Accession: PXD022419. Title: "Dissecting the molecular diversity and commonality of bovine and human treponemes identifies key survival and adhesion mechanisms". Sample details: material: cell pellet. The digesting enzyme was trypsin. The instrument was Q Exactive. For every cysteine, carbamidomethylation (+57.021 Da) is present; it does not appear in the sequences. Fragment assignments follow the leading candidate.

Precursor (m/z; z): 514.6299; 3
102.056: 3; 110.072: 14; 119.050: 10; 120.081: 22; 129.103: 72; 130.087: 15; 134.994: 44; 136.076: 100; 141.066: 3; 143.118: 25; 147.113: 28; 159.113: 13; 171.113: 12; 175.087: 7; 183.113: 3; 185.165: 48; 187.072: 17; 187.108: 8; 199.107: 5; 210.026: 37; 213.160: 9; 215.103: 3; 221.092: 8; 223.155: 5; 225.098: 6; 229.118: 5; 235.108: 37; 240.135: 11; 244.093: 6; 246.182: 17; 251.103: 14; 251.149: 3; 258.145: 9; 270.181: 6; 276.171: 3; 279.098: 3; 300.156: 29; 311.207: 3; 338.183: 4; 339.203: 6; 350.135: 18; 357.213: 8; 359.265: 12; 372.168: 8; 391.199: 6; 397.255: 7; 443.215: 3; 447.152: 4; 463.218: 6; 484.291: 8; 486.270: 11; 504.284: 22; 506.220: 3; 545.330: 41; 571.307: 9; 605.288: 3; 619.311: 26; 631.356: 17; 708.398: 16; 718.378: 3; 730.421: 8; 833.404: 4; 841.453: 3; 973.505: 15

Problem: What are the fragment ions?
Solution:
- y_1 +K, 147.11
- y_3 +HI, 397.26
- y_4 +S, 484.29
- y_5 +F, 631.36
- y_6 +V, 730.42
- y_8 +DQ, 973.51
- b_2 +LV, 213.16
- b_3 +G, 270.18
- y_1-H2O, 129.10
- y_1-NH3, 130.09
- y_7-NH3, 841.45
- y_10-H2O 2+, 571.31
- a_2, 185.17
- internal GLS-H2O, 240.14
- internal GLS, 258.15
- internal SHI, 338.18
- internal VGLS, 357.21
- internal FSH, 372.17
- imm H, 110.07
- imm F, 120.08

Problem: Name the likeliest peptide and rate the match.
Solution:
1. LVGLSVDQVFSHIK - 0.95
Looks chimeric with: DFKLDVDYGELVK (3+), giving y_2 246.18, y_3 359.27, b_3 391.20, b_4 504.28, y_5 545.33, b_5 619.31, b_6 718.38, b_7 833.40